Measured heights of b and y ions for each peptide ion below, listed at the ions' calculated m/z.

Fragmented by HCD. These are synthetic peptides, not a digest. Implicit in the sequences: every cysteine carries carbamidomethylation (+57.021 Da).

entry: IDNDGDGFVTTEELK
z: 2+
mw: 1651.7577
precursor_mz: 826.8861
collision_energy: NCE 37
mz: [147.11,229.12,260.20,343.16,389.24,458.19,518.28,619.33,630.24,720.38,819.45,834.33,966.51,1023.54,1138.56,1195.58,1310.61,1424.65,1539.68]
rel: [330,519,500,90,280,80,330,519,30,999,639,30,160,500,120,330,110,50,40]
ann: ["y1","b2","y2","b3","y3","b4","y4","y5","b6","y6","y7","b8","y8","y9","y10","y11","y12","y13","y14"]

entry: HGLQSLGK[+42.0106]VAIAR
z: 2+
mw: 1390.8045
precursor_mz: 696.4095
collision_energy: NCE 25
mz: [175.12,195.09,246.16,308.17,430.28,436.23,523.26,529.35,627.88,636.35,756.47,869.56,956.59,962.54,1084.65,1146.66,1197.73,1254.75]
rel: [140,969,250,569,290,460,130,230,230,440,899,380,929,220,859,130,919,999]
ann: ["y1","b2","y2","b3","y4","b4","b5","y5","y12²⁺","b6","y7","y8","y9","b9","y10","b11","y11","y12"]

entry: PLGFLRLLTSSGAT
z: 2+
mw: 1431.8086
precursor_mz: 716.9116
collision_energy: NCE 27
mz: [120.07,191.10,211.14,248.12,268.17,335.16,399.26,415.23,422.19,455.80,506.32,523.24,528.32,549.84,593.35,621.86,636.32,657.38,684.42,797.50,905.51,910.59,1011.63,1018.59,1098.67,1165.66,1185.70,1222.68,1242.72,1313.76,1335.76]
rel: [340,170,619,50,210,110,40,180,190,80,160,290,110,90,150,619,40,899,170,190,170,729,410,150,290,110,220,999,310,190,260]
ann: ["y1","y2","b2","y3","b3","y4","b7²⁺","b4","y5","b8²⁺","b9²⁺","y6","b5","b10²⁺","b11²⁺","b12²⁺","y7","b13²⁺","b6","b7","y9","b8","b9","y10","b10","y11","b11","y12","b12","b13","y13"]

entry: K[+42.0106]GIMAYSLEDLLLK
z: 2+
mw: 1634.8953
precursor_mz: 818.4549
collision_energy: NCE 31
mz: [147.11,228.13,260.20,341.22,373.28,472.26,486.36,543.30,601.39,706.36,730.43,793.39,843.52,906.48,930.55,1093.61,1150.54,1164.65,1263.63,1295.69,1408.78,1465.80]
rel: [60,519,90,999,80,70,110,60,90,40,70,20,70,20,270,410,40,440,20,400,70,100]
ann: ["y1","b2","y2","b3","y3","b4","y4","b5","y5","b6","y6","b7","y7","b8","y8","y9","b10","y10","b11","y11","y12","y13"]

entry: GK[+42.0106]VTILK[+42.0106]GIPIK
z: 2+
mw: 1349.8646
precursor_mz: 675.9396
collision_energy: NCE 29
mz: [147.11,228.13,260.20,327.20,357.25,428.25,462.32,470.33,527.36,541.33,654.42,697.46,810.54,824.52,881.55,923.63,994.63,1024.68,1123.74]
rel: [90,999,20,280,749,90,10,60,220,50,50,210,390,40,50,210,50,849,519]
ann: ["y1","b2","y2","b3","y3","b4","y8²⁺","y4","y5","b5","b6","y6","y7","b7","b8","y8","b9","y9","y10"]

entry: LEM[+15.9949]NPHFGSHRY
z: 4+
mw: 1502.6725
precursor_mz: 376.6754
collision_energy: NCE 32
mz: [182.08,238.12,243.13,281.64,301.81,310.15,334.16,338.18,372.18,383.69,421.19,452.21,475.24,500.74,515.23,557.76,562.27,619.29,631.28,766.36,903.42,1000.47]
rel: [120,80,40,50,10,50,40,110,10,150,30,639,140,350,40,50,140,759,20,999,140,30]
ann: ["y1","y3²⁺","b2","y4²⁺","y7³⁺","y5²⁺","y8³⁺","y2","y9³⁺","y6²⁺","y10³⁺","y7²⁺","y3","y8²⁺","b9²⁺","y9²⁺","y4","y5","y10²⁺","y6","y7","y8"]